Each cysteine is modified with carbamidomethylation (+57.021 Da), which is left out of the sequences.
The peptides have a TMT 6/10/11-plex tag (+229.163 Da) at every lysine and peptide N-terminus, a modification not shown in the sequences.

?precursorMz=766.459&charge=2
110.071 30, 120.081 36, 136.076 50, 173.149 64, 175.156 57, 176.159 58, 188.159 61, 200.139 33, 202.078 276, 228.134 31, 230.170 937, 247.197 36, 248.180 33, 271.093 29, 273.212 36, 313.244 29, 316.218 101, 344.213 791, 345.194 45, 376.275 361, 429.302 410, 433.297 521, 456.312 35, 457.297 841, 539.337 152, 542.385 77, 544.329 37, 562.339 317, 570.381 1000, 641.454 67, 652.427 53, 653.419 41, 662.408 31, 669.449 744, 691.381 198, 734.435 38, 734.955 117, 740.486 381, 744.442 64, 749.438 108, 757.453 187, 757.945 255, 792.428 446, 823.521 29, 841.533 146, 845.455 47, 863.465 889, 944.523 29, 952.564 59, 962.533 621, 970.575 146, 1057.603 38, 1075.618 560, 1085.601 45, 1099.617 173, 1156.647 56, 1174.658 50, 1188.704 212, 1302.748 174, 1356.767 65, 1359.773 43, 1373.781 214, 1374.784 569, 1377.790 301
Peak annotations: 570.381 [b3], 230.170 [intact tag], 863.465 [y6], 457.297 [b2], 344.213 [b1], 669.449 [b4], 962.533 [y7], 1075.618 [y8], 433.297 [y2], 792.428 [y5], 429.302 [a2], 740.486 [b5], 376.275 [y1], 562.339 [y3], 757.945 [precursor-NH3++], 1188.704 [y9], 691.381 [y4], 757.453 [precursor-H2O++], 1099.617 [b8], 841.533 [b6], 970.575 [b7], 316.218 [a1], 542.385 [a3], 641.454 [a4], 952.564 [b7-H2O], 1156.647 [b9], 652.427 [b4-NH3], 845.455 [y6-H2O], 1057.603 [y8-H2O], 544.329 [y3-H2O], 823.521 [b6-H2O], 944.523 [y7-H2O]
Best match: NILVATEEGK
Probability: 99%
Also possible: none
Modified residues: only the fixed ones; Molecular formula: C62[13C]8H120N14[15N]2O21; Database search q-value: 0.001; Neutral mass: 1530.903 Da; Order not shown by the fragments: none

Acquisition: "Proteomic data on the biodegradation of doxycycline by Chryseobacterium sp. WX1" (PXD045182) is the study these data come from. Source organism: Chryseobacterium sp. P567. Sample details: strain: WX1; material: cells; time: 24 h; medium: doxycycline degradation medium. Cleavage enzyme: trypsin. The spectra come from Orbitrap Exploris 480, and fragmentation was by HCD.